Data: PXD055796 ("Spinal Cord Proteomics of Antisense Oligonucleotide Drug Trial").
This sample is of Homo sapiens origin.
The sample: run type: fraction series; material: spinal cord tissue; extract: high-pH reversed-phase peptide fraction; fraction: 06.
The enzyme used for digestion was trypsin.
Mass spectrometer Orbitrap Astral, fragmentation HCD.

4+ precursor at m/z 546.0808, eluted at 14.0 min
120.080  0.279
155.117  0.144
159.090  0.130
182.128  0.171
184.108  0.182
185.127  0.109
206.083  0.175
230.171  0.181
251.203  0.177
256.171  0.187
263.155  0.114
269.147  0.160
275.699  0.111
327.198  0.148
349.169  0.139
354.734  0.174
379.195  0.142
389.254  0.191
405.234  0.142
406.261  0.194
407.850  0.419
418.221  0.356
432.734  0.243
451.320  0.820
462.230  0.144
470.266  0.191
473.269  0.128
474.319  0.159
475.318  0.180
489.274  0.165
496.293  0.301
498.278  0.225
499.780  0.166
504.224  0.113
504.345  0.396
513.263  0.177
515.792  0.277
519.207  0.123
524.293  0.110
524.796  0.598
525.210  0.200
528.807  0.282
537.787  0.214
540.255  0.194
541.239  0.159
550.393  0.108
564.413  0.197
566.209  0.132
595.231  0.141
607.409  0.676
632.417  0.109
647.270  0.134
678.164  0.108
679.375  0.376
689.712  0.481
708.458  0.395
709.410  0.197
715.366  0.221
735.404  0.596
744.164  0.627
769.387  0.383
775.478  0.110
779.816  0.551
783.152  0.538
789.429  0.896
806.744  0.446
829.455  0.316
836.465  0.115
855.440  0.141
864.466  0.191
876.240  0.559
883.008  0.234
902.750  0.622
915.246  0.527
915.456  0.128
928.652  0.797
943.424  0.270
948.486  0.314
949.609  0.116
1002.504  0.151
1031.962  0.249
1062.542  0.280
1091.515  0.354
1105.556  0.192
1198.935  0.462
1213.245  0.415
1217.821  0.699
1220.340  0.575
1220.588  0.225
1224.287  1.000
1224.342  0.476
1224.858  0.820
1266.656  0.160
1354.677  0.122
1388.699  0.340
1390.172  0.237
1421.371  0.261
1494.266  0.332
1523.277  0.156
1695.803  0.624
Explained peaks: 451.32 (y1+ +K[TMTpro]); 550.39 (y2+ +V); 275.70 (y2++); 607.41 (y3+ +G); 708.46 (y4+ +T); 354.73 (y4++); 949.61 (y6+ +QI); 406.26 (b1+ +[TMTpro]-T); 864.47 (b5+)
Best match: [TMTpro]-TLTDELAALQITGVK[TMTpro]
Confidence: probable, 90%
Alternative assignments: none found
Calculated mass: 2180.2913 Da | Error: +1.3 ppm | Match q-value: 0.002 | Protein match: Estradiol 17-beta-dehydrogenase 11 (HSD17B11, Q8NBQ5) | Residues the ladder does not order: L2-E5, L6-L9, Q10-I11